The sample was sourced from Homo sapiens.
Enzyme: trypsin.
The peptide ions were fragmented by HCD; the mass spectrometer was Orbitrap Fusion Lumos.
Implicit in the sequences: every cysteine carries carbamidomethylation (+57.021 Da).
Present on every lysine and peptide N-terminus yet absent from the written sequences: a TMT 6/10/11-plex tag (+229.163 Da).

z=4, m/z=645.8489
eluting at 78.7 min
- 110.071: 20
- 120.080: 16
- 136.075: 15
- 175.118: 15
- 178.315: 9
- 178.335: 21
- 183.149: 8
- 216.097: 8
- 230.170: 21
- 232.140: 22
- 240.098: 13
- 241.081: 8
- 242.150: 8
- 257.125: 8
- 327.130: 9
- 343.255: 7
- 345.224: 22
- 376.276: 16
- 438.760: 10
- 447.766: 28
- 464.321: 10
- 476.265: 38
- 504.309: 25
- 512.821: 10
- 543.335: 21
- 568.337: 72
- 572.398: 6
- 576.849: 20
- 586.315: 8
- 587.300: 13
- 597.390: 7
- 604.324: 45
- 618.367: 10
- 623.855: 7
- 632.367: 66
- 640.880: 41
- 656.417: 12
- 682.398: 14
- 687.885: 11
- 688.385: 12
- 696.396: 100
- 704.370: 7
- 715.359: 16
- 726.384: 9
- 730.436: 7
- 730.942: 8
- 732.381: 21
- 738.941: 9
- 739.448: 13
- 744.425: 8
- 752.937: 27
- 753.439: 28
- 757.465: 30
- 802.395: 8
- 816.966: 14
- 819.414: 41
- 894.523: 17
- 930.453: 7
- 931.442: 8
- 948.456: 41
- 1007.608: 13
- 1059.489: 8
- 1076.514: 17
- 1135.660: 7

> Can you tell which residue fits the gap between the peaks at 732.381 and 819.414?
A residue mass of 87.032, that of serine (S), matches the observed gap of 87.033.

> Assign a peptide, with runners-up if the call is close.
IAEITHLQQQLQESQQMLGR
Match confidence: very strong
Close rivals: n/a

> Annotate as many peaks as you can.
mz,ion
175.118,y1+ +R
232.140,y2+ +G
345.224,y3+ +L
476.265,y4+ +M
604.324,y5+ +Q
732.381,y6+ +Q
819.414,y7+ +S
948.456,y8+ +E
1076.514,y9+ +Q
343.255,b1+ +I
543.335,b3+ +AE
656.417,b4+ +I
757.465,b5+ +T
894.523,b6+ +H
447.766,b6++
1007.608,b7+ +L
504.309,b7++
1135.660,b8+ +Q
568.337,b8++
632.367,b9++ +Q
696.396,b10++ +Q
752.937,b11++ +L
816.966,b12++ +Q
587.300,y5-NH3+
715.359,y6-NH3+
930.453,y8-H2O+
1059.489,y9-NH3+
739.448,b5-H2O+
438.760,b6-H2O++
623.855,b9-NH3++
687.885,b10-NH3++
744.425,b11-NH3++
216.097,internal SQ
242.150,internal LQ
257.125,internal QQ
110.071,imm H
230.170,whole tag
688.385,b10-NH3++ isotope
753.439,b11++ isotope

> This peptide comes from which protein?
Intersectin-1 (ITSN1, Q15811), residues 521 to 540.

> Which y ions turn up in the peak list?
y1, y2, y3, y4, y5, y6, y7, y8 and y9.

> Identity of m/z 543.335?
At m/z 543.335 the ion is b3+, which denotes the first 3 residues (IAE), charge 1+.

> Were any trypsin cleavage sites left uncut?
No.